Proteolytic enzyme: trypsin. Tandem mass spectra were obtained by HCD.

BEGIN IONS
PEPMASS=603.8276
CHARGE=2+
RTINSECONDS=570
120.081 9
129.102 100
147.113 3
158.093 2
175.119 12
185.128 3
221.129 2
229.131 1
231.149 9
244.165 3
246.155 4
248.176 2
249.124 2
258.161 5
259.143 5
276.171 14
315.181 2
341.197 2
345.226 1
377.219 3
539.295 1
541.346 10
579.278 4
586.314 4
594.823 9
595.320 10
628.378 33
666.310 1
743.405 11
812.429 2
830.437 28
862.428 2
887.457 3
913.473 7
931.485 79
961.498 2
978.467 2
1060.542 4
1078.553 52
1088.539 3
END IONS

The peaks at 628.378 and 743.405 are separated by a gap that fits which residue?
Spacing 115.027 -> aspartate (D), residue mass 115.027.

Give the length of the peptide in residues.
It contains 11 residues.

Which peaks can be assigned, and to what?
- 175.119: y1
- 246.155: y2
- 345.226: y3
- 541.346: y5
- 628.378: y6
- 743.405: y7
- 830.437: y8
- 931.485: y9
- 1078.553: y10
- 276.171: b2
- 377.219: b3
- 579.278: b5
- 666.310: b6
- 862.428: b8
- 961.498: b9
- 158.093: y1-NH3
- 229.131: y2-NH3
- 812.429: y8-H2O
- 913.473: y9-H2O
- 1060.542: y10-H2O
- 258.161: b2-H2O
- 259.143: b2-NH3
- 248.176: a2
- 594.823: p-H2O^2+
- 595.320: p-NH3^2+
- 221.129: FT-CO internal
- 249.124: FT internal
- 120.081: immonium F

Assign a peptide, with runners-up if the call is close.
KFTSDSPVVAR
Conf.: confident